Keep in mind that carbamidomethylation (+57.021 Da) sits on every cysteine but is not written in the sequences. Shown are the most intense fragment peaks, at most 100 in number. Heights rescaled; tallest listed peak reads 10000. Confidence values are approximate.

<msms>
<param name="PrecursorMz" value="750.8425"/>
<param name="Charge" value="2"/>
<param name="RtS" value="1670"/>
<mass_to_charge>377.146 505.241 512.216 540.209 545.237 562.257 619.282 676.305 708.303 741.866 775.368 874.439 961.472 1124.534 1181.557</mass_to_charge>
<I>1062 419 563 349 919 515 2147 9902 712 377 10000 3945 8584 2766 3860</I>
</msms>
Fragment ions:
ion	m/z
y5	505.241
y6 +G	562.257
y7 +G	619.282
y8 +G	676.305
y9 +V	775.368
y10 +V	874.439
y11 +S	961.472
y12 +Y	1124.534
y13 +G	1181.557
b4	377.146
b5 +Y	540.209
y6-NH3	545.237
b7-H2O	708.303
a5	512.216
Assignment: DGFGYSVVGGGGSEGR
Probability correct: 0.99
Molecular formula: C63H93N19O24
Mass error: +4.2 ppm
Backbone bonds with an ion: 9 of 15
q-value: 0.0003
Neutral mass: 1499.670 Da
Order not fixed by the main ion series: D1-F3, G12-R16

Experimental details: Organism: Arabidopsis thaliana. Conditions of this sample: material: rosette leaf, StrepTactin affinity eluate. Digestion was done with trypsin. Mass spectrometer used: Q Exactive.